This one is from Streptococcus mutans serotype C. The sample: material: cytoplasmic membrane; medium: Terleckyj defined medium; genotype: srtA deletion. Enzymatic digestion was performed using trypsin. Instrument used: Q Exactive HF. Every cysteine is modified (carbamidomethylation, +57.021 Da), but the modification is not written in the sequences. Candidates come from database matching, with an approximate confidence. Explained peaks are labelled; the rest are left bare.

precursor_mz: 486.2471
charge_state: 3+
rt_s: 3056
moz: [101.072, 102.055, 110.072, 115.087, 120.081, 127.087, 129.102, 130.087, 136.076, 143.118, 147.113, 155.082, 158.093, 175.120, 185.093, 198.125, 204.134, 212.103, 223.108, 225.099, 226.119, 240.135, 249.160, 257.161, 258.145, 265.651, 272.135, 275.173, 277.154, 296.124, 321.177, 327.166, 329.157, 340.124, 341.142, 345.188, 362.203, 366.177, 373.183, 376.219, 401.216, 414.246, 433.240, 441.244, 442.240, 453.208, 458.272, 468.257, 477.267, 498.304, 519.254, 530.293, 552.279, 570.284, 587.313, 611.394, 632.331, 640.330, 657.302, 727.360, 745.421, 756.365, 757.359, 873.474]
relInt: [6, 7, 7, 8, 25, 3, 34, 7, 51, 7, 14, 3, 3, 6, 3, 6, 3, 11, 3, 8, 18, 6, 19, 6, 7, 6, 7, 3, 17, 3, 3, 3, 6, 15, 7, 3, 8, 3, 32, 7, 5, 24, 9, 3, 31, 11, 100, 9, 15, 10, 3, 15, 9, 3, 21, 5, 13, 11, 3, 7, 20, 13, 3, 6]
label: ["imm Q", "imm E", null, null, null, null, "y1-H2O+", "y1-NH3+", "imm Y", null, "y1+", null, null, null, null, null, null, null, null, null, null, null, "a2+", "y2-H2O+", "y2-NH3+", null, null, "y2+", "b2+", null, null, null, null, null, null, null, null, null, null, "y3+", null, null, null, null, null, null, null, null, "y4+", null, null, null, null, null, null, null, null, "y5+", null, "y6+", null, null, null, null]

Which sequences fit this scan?
YLLPNESYTTQK, probability 0.99

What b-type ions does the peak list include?
b2.

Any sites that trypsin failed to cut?
None present.